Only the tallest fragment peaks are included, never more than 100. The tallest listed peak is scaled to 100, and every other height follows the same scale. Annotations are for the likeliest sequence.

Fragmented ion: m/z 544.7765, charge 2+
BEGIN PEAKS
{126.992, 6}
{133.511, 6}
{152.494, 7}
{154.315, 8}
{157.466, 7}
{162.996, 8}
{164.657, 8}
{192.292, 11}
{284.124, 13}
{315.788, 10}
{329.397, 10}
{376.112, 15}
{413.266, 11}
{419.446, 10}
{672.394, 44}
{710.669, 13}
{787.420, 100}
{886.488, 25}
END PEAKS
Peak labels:
284.12 → b3-H2O
672.39 → y6
787.42 → y7
886.49 → y8
First choice: DSVDSPVLEK
Assignment confidence: 90%
Modifications: none
Elemental formula: C46H77N11O19
Theoretical neutral mass: 1087.5397 Da
Matched intensity: 59%
Bond coverage: 3 of 9
Measured neutral mass: 1087.538 Da

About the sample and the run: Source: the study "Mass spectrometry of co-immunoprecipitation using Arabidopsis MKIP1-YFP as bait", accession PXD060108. Sample species: Arabidopsis thaliana. The protease used was trypsin. The spectra were recorded on Q Exactive. These are deconvoluted peaks, so an ion of higher charge, the precursor included, can appear at its 1+ m/z.